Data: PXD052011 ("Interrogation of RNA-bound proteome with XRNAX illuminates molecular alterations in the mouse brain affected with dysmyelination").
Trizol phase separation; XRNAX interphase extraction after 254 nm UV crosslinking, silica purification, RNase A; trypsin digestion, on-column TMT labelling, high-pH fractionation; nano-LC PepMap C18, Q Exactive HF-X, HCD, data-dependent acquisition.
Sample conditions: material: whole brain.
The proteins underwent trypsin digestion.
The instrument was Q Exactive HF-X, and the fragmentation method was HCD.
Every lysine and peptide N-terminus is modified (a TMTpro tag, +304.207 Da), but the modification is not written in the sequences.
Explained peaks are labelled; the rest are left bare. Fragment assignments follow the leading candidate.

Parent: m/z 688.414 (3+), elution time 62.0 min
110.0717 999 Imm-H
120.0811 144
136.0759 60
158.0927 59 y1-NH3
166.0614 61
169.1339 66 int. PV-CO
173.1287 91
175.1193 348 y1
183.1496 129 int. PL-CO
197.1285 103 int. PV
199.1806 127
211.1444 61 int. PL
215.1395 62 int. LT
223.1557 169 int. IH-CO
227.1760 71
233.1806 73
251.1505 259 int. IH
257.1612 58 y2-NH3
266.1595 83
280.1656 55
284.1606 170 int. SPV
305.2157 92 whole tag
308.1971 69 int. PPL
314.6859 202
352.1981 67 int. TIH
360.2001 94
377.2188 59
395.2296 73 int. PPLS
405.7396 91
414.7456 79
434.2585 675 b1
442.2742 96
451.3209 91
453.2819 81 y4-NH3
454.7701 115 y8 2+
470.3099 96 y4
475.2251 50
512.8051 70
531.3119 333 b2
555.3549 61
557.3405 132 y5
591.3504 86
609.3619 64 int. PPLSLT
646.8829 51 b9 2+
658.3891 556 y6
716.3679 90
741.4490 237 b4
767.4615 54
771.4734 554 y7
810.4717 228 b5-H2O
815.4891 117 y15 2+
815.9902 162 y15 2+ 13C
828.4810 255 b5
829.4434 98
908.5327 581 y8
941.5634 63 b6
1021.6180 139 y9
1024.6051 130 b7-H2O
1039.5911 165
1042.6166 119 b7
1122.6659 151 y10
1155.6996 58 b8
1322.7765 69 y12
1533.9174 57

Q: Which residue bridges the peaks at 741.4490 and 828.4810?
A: The gap is 87.0320, which matches serine (S), residue mass 87.0320.

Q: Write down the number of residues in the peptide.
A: 16 residues in total.

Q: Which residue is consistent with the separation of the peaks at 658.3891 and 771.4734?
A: Observed difference: 113.0843. Matching residue: leucine or isoleucine (L/I). Residue mass: 113.0841.

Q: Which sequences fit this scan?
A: EPPLSLTIHLTSPVVR (confidence 0.99)

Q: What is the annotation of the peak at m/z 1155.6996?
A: The peak at m/z 1155.6996 is assigned to b8, which represents the first 8 residues (EPPLSLTI), charge 1+.

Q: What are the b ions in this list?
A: b1, b2, b4, b5, b6, b7, b8 and b9.